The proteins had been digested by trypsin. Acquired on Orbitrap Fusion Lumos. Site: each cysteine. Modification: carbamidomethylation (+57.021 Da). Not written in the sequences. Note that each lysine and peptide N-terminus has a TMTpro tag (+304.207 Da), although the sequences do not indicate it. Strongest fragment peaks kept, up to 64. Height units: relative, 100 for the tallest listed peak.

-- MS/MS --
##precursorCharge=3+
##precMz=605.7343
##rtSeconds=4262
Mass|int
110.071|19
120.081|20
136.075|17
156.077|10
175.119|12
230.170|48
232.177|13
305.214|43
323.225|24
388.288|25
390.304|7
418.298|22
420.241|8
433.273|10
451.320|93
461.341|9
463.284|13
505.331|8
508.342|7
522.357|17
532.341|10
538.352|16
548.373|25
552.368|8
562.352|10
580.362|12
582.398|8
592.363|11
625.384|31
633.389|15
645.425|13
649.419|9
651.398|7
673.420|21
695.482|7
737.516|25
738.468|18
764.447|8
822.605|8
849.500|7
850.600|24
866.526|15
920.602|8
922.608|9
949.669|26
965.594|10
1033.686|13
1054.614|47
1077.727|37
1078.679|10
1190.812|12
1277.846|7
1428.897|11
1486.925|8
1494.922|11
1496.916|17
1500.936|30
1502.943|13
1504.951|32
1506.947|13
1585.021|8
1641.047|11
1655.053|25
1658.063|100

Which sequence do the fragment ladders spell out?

Precursor at m/z 605.7343 and 3+, hence neutral mass 1814.181 Da.

y series, C-terminal end first, starting from the mass of water plus a proton (19.018):
y1 451.320: +432.302 = K(+304.21)
y2 538.352: +87.032 = S
y3 625.384: +87.032 = S
y4 738.468: +113.084 = L/I
y5 866.526: +128.058 = Q
y6 965.594: +99.068 = V
y7 1078.679: +113.085 = L/I
Intact peptide (MH+) less the final y ion: 736.51 = K(+304.21) with the terminal +304.21

b series, reading in from the N-terminus, initial value a proton (1.007):
b1 737.516: +736.509 = K(+304.21) with the terminal +304.21
b2 850.600: +113.084 = L/I
b3 949.669: +99.069 = V
b4 1077.727: +128.058 = Q
b5 1190.812: +113.085 = L/I
b6 1277.846: +87.034 = S
Going from the last b ion to the whole peptide (MH+ minus water): 519.33 = maybe K(+304.21) + S; order not shown

So the match is KLVQLSSK, and its mass works out to 1814.181 Da. These steps cannot tell L from I.

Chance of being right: 99%
Matched peaks:
305.214: tag ion
451.320: y1
538.352: y2
625.384: y3
737.516: b1
738.468: y4
822.605: a2
849.500: y5-NH3
850.600: b2
866.526: y5
949.669: b3
965.594: y6
1077.727: b4
1078.679: y7
1190.812: b5
1277.846: b6